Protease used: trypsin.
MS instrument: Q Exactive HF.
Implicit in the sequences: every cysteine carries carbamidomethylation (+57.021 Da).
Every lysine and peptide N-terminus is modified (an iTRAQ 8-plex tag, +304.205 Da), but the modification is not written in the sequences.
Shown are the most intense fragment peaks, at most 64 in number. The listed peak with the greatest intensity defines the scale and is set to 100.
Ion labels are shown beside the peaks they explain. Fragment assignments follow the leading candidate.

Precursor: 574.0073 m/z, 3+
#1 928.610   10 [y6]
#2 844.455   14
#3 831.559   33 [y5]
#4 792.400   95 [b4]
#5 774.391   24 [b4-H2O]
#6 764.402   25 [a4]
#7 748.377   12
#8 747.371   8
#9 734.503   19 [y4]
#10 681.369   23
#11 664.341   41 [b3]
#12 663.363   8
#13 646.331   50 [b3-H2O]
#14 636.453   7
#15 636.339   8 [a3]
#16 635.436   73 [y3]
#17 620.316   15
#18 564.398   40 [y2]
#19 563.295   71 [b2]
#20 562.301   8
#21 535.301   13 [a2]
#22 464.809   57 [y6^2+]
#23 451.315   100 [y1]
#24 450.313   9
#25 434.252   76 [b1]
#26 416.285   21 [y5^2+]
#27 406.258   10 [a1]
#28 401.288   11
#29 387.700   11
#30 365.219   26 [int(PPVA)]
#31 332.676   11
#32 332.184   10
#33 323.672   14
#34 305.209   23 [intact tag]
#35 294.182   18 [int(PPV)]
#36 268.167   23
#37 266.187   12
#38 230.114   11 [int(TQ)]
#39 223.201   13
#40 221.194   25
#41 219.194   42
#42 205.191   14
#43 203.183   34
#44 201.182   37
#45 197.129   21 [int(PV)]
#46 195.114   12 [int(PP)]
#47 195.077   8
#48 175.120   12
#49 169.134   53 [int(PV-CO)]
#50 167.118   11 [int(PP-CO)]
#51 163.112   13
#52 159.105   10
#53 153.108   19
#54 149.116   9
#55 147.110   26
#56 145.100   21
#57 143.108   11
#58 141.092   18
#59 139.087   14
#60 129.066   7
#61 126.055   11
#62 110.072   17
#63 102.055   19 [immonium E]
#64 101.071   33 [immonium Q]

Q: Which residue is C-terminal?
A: It is lysine (K).

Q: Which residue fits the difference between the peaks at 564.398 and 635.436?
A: Gap of 71.038 observed, consistent with residue mass 71.037 for alanine (A).

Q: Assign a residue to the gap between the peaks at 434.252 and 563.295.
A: Taking the difference yields 129.043, in agreement with glutamate (E), residue mass 129.043.

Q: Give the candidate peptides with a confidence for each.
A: {"EETQPPVALK": "99%"}

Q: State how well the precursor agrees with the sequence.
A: Theoretical m/z = 574.0082, thus error = -1.6 ppm.

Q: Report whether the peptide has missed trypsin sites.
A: No missed sites.